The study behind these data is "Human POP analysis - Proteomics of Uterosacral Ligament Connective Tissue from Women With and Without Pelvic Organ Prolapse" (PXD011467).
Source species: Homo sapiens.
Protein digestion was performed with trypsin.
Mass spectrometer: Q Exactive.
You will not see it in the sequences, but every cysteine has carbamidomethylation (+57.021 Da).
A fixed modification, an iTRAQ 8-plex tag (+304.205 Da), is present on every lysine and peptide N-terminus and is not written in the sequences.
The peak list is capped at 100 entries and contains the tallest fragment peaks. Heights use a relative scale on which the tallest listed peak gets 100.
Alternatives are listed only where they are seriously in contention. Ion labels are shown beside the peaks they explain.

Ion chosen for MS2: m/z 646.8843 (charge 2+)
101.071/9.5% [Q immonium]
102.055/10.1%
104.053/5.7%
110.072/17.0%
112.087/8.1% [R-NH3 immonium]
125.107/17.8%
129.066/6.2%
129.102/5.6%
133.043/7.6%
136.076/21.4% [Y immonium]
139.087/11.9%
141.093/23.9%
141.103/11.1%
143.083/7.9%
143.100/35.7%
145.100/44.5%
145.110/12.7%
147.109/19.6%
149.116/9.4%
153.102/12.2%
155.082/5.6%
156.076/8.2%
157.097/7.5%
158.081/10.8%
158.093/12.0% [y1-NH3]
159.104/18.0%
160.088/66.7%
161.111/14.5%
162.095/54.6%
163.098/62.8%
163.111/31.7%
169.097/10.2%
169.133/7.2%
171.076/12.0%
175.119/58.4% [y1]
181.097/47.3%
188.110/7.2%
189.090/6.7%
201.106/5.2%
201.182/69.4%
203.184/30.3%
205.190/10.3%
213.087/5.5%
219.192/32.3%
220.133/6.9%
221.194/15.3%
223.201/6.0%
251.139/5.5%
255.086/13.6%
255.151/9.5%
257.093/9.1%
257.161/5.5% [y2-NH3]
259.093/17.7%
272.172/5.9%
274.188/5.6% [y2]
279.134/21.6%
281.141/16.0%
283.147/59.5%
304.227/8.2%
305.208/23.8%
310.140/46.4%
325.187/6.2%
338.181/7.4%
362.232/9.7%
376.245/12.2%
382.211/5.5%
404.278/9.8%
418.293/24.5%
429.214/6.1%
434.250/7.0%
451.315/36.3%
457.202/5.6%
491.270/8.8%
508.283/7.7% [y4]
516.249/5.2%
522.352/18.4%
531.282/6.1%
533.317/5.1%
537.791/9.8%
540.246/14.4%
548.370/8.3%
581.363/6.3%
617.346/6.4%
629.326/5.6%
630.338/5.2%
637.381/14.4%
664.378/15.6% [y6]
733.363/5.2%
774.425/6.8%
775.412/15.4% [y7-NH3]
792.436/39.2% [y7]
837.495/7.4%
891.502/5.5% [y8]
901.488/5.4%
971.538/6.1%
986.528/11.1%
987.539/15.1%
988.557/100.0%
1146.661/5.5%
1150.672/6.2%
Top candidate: PVQGVAYVR
Estimated confidence: 0.90
Elemental formula: C52[13C]7H97N16[15N]O15
Monoisotopic mass: 1291.7555 Da
Precursor mass error: -1.1 ppm
Share of listed intensity explained: 12%
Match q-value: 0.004
Observed mass: 1291.754 Da
Residues the ladder does not order: G4-V5, A6-Y7